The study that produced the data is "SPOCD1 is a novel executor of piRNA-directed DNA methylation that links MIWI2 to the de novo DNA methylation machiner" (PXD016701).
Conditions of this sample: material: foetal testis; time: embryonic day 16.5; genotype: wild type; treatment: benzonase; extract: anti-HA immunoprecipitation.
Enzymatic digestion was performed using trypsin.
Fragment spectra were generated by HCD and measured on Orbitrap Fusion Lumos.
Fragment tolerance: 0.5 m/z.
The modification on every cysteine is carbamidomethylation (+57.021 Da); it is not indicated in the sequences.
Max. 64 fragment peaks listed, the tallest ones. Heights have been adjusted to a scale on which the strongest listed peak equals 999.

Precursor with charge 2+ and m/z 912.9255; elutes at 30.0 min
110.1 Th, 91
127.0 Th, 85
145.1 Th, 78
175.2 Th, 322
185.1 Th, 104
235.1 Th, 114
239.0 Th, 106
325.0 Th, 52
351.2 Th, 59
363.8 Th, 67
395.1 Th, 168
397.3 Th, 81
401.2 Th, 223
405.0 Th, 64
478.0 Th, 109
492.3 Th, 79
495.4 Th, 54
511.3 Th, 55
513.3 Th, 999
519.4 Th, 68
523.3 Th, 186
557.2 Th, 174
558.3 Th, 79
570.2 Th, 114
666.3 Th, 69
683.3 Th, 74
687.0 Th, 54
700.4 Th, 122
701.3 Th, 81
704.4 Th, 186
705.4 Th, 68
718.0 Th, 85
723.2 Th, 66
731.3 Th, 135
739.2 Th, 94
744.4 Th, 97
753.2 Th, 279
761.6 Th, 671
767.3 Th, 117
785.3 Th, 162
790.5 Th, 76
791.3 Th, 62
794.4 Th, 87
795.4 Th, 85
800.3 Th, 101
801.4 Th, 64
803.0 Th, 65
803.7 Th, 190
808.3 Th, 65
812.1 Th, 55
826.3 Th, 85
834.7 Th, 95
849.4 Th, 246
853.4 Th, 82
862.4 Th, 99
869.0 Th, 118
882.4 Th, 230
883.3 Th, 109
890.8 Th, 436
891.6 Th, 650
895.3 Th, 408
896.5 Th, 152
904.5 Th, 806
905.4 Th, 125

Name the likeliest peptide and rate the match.
  TTTPHQETENERPER (high)

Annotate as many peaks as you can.
imm H at 110.1; y1 or a2 at 175.2; b2-H2O at 185.1; y3 or b4 at 401.2; b9++ at 513.3; y4 at 557.2; y4 isotope at 558.3; b6 at 666.3; y12++ or b13++ at 761.6; y6 at 800.3; y6 isotope at 801.4; y13++ at 812.1; y14++ at 862.4

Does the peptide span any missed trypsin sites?
Zero missed sites.